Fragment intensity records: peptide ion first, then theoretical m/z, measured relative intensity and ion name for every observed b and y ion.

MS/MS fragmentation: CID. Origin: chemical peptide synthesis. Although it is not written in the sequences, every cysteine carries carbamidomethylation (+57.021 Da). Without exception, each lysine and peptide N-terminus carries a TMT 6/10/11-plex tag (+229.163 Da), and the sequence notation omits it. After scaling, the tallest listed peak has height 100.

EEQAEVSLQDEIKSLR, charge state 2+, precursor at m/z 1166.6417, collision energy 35
359.213,5.0 (b1)
375.235,3.0 (y3)
488.255,16.0 (b2)
616.314,21.0 (b3)
687.351,16.0 (b4)
709.414,2.0 (y10^2)
732.493,9.0 (y4)
758.948,3.0 (y11^2)
816.394,62.0 (b5)
823.470,2.0 (y12^2)
845.577,25.0 (y5)
858.988,4.0 (y13^2)
915.462,45.0 (b6)
923.018,8.0 (y14^2)
974.620,100.0 (y6)
979.528,7.0 (b13^2)
987.539,20.0 (y15^2)
1002.494,16.0 (b7)
1023.044,5.0 (b14^2)
1079.586,15.0 (b15^2)
1089.646,27.0 (y7)
1115.578,9.0 (b8)
1217.705,17.0 (y8)
1243.637,14.0 (b9)
1330.789,16.0 (y9)
1358.664,84.0 (b10)
1417.821,61.0 (y10)
1487.706,19.0 (b11)
1516.890,41.0 (y11)
1600.790,7.0 (b12)
1645.932,20.0 (y12)
1716.969,18.0 (y13)
1845.028,10.0 (y14)
1958.048,7.0 (b13)
1974.071,8.0 (y15)

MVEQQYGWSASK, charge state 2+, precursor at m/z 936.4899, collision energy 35
361.211,33.0 (b1)
376.276,18.0 (y1)
432.742,8.0 (y6^2)
460.279,31.0 (b2)
463.308,30.0 (y2)
534.345,24.0 (y3)
589.322,60.0 (b3)
621.377,65.0 (y4)
717.380,46.0 (b4)
807.456,31.0 (y5)
845.439,77.0 (b5)
864.478,100.0 (y6)
1008.502,57.0 (b6)
1027.541,80.0 (y7)
1065.524,40.0 (b7)
1155.600,35.0 (y8)
1251.603,37.0 (b8)
1283.658,38.0 (y9)
1338.635,18.0 (b9)
1409.672,12.0 (b10)
1412.701,38.0 (y10)
1496.704,10.0 (b11)
1511.769,27.0 (y11)

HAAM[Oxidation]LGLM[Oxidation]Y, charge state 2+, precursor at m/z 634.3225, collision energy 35
329.117,16.0 (y2)
367.229,2.0 (b1)
385.215,2.0 (b5^2)
413.726,27.0 (b6^2)
438.266,4.0 (b2)
442.201,3.0 (y3)
470.268,37.0 (b7^2)
499.222,2.0 (y4)
509.303,5.0 (b3)
543.786,100.0 (b8^2)
612.306,6.0 (y5)
656.339,7.0 (b4)
759.342,2.0 (y6)
769.423,13.0 (b5)
826.444,9.0 (b6)
830.379,1.0 (y7)
939.528,27.0 (b7)